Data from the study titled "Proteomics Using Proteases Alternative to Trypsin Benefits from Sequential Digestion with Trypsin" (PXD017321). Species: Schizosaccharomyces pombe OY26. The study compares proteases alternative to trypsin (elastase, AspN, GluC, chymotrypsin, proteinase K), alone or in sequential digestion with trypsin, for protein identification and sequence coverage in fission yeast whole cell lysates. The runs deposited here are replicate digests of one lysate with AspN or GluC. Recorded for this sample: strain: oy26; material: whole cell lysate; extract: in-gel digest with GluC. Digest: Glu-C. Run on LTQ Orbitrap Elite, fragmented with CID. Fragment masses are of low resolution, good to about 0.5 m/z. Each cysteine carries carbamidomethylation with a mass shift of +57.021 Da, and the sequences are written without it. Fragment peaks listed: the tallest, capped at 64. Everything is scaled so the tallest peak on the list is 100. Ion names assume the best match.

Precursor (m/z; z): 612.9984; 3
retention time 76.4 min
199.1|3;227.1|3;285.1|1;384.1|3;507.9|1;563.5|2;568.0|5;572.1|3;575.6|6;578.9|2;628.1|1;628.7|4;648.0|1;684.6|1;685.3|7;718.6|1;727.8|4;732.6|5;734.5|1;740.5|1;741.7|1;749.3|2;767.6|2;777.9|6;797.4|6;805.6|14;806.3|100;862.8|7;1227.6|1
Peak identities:
199.1 → a2
227.1 → b2
285.1 → y2
384.1 → y3
572.1 → y11^2
575.6 → y17^3
628.7 → y12^2
685.3 → y13^2
727.8 → b15^2
749.3 → y14^2
777.9 → y15^2
806.3 → y16^2
862.8 → y17^2
Peptide candidates:
1. LLGGQLLQGAATSKDVHE - 99%
Modified residues: none | Precursor error: -0.4 ppm | Intensity explained: 77% | Cleavages seen: 9 of 17 | Taxon: Schizosaccharomyces pombe | Neutral mass: 1835.973 Da